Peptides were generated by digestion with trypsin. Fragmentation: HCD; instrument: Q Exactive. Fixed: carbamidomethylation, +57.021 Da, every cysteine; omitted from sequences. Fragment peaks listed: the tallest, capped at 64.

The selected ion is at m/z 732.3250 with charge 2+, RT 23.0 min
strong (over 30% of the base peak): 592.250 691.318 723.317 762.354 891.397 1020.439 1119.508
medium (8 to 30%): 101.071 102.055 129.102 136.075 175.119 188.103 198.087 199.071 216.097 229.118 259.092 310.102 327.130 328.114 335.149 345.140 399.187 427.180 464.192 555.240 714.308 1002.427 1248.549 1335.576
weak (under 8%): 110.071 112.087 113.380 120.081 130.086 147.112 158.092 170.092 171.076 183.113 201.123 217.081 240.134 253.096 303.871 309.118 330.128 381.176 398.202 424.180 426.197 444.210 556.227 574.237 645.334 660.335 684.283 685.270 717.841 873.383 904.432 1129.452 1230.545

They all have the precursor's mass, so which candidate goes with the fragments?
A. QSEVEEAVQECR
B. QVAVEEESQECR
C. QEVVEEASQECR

Which one? A, QSEVEEAVQECR.

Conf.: secure, 99%
Assigned peaks: 175.119 is y1, 335.149 is y2, 464.192 is y3, 592.250 is y4, 691.318 is y5, 762.354 is y6, 891.397 is y7, 1020.439 is y8, 1119.508 is y9, 1248.549 is y10, 1335.576 is y11, 216.097 is b2, 345.140 is b3, 444.210 is b4, 158.092 is y1-NH3, 574.237 is y4-H2O, 873.383 is y7-H2O, 1002.427 is y8-H2O, 1230.545 is y10-H2O, 198.087 is b2-H2O, 199.071 is b2-NH3, 327.130 is b3-H2O, 328.114 is b3-NH3, 426.197 is b4-H2O, 427.180 is b4-NH3, 555.240 is b5-H2O, 556.227 is b5-NH3, 684.283 is b6-H2O, 685.270 is b6-NH3, 101.071 is a1, 188.103 is a2, 723.317 is prec-H2O++, 201.123 is int. EV-CO, 217.081 is int. SE, 229.118 is int. EV, 259.092 is int. EE, 330.128 is int. EEA, 102.055 is Imm-E, 112.087 is Imm-R-NH3